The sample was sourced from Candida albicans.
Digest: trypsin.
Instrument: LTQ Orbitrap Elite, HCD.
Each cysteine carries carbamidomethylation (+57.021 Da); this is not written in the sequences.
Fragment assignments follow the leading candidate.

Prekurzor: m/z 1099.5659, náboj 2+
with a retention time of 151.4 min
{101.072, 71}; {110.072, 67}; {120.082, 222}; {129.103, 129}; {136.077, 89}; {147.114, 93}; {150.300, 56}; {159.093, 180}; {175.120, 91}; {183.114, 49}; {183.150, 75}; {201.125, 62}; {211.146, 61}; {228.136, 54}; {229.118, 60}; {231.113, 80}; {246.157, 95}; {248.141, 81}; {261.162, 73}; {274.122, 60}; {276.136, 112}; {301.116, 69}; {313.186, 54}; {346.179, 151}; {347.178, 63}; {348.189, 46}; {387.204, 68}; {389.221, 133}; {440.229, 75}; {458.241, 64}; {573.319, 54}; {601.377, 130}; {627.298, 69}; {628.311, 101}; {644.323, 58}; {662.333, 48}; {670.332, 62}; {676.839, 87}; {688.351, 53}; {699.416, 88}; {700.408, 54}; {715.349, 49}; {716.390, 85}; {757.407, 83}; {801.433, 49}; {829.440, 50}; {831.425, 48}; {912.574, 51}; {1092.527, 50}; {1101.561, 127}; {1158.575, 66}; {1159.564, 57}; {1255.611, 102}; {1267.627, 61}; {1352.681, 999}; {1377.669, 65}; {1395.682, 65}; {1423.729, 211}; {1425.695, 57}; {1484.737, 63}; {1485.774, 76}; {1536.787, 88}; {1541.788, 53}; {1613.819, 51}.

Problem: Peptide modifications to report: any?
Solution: No reportable modification.

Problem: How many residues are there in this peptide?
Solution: It has 19 residues.

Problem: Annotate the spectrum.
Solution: a1 101.072; imm. F 120.082; imm. W 159.093; y1 175.120; int LS-H2O 183.114; int LS 201.125; int DL 229.118; y2 246.157; a2 248.141; int FL 261.162; int SW 274.122; b2 276.136; int LSW 387.204; b3 389.221; b4-H2O 458.241; y5 601.377; y11++ 628.311; b5-H2O 644.323; b5 662.333; y12++ 676.839; y6 716.390; b6-H2O 757.407; b7-NH3 829.440; y7 831.425; y10 1158.575; y11 1255.611; y12 1352.681; y13 1423.729; y14 1536.787

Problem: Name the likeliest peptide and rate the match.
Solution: QFLSWLAPPPTEDDLIEAR
How sure: confident, 99%

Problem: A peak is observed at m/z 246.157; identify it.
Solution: The ion y2 gives the peak at m/z 246.157; it corresponds to the last 2 residues (AR), charge 1+.

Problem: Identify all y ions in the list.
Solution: y1, y2, y5, y6, y7, y10, y11, y12, y13 and y14.

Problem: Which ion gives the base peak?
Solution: The peak at m/z 1352.681 belongs to y12, i.e. the last 12 residues (PPPTEDDLIEAR), charge 1+.

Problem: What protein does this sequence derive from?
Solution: ATP-dependent RNA helicase (NAM7, Q5A507), residues 204 to 222.